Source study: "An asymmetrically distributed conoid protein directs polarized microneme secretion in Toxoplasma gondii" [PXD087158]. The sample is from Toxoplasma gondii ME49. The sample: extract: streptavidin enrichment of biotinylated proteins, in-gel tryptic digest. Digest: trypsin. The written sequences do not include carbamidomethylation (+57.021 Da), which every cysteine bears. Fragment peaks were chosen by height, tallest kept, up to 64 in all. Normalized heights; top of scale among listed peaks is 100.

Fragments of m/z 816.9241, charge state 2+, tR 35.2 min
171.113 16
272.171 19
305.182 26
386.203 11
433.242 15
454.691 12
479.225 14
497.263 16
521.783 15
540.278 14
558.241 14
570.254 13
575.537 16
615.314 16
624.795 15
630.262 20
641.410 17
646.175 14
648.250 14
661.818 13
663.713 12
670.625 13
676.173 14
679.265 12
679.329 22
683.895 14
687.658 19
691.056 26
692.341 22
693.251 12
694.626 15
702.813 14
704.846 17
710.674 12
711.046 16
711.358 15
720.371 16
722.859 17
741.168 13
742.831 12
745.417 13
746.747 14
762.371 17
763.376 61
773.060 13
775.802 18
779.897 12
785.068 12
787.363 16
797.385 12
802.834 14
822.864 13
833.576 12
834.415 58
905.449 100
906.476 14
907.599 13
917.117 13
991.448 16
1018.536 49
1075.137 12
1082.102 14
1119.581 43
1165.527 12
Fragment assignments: y_3 305.18, y_4 433.24, y_6 692.34, y_7 763.38, y_8 834.42, y_9 905.45, y_10 1018.54, y_11 1119.58, b_2 171.11, b_4 386.20, b_6 615.31, y_14-H2O++ 722.86, y_15-NH3++ 779.90
Call: GLSQQTLAAACVQSAK [99%]
Monoisotopic mass: 1631.8301 Da
Intensity explained: 37%
Protein: Acetyl-coA carboxylase ACC2 (ACC2, S8EUN2)
Location: 359-374
Taxon: Toxoplasma gondii
Measured neutral mass: 1631.834 Da
Residues whose order the peaks leave open: G1-L2, S3-Q4, C11-V12, S14-K16